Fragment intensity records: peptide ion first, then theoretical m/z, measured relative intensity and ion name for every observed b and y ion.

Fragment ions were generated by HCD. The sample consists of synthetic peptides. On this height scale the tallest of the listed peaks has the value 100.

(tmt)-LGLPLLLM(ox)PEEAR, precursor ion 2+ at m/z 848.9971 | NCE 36
175.119;16 [y1]  246.156;34 [y2]  343.254;34 [b1]  375.199;11 [y3]
400.276;73 [b2]  513.360;100 [b3]  601.294;20 [y5]  610.413;3 [b4]
723.497;25 [b5]  748.329;1 [y6]  836.581;34 [b6]  861.413;3 [y7]
949.665;26 [b7]  974.498;2 [y8]  1096.700;7 [b8]  1184.634;20 [y10]
1354.740;5 [y12]  1451.838;1 [b11]  1522.875;1 [b12]

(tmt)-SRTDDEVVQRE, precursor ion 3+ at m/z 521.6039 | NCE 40
148.060;9 [y1]  237.155;6 [b2^2]  304.162;9 [y2]  345.193;87 [b4^2]
402.706;100 [b5^2]  432.220;18 [y3]  467.227;60 [b6^2]  516.762;36 [b7^2]
531.289;41 [y4]  566.296;20 [b8^2]  630.357;41 [y5]  759.400;35 [y6]
874.427;20 [y7]  933.448;7 [b6]

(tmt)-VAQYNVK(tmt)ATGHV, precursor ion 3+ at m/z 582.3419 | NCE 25
255.145;34 [y2]  312.167;34 [y3]  413.214;21 [y4]  421.258;13 [y6^2]
470.793;8 [y7^2]  484.251;23 [y5]  527.814;6 [y8^2]  528.334;11 [b3]
631.387;53 [b7^2]  666.906;40 [b8^2]  691.398;6 [b4]  717.429;72 [b9^2]
745.940;100 [b10^2]  805.441;8 [b5]  841.509;11 [y6]

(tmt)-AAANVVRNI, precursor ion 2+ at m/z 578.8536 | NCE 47
132.102;1 [y1]  246.145;3 [y2]  301.207;19 [b1]  372.244;20 [b2]
402.246;3 [y3]  443.282;29 [b3]  456.285;6 [b7^2]  501.314;3 [y4]
557.324;100 [b4]  600.383;2 [y5]  656.393;34 [b5]  714.426;2 [y6]
755.461;6 [b6]  785.463;3 [y7]  856.500;3 [y8]

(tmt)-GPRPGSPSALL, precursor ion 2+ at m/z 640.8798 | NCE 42
132.102;15 [y1]  245.186;25 [y2]  287.192;17 [b1]  347.714;6 [b5^2]
391.230;16 [b6^2]  439.756;7 [b7^2]  483.272;100 [b8^2]  497.788;1 [y10^2]
500.308;7 [y5]  518.790;87 [b9^2]  540.346;12 [b3]  575.333;27 [b10^2]
694.420;2 [b5]  741.414;7 [y8]  781.452;6 [b6]  965.537;18 [b8]
994.568;6 [y10]  1036.574;24 [b9]  1149.658;2 [b10]

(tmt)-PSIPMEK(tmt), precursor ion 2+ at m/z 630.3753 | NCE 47
327.223;4 [b1]  376.276;35 [y1]  414.255;100 [b2]  505.318;16 [y2]
527.339;18 [b3]  636.359;7 [y3]  733.412;40 [y4]  755.432;1 [b5]
846.496;1 [y5]

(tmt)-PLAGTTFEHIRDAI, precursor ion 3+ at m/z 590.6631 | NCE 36
132.102;15 [y1]  362.709;53 [y6^2]  427.230;8 [y7^2]  440.307;39 [b2]
474.267;45 [y4]  500.764;22 [y8^2]  511.344;42 [b3]  568.366;72 [b4]
587.351;63 [y5]  592.319;21 [b9^2]  669.413;53 [b5]  724.410;100 [y6]
770.461;62 [b6]  784.425;18 [b12^2]  819.944;10 [b13^2]  853.453;62 [y7]
917.529;13 [b7]  1000.521;37 [y8]  1046.572;33 [b8]  1101.569;12 [y9]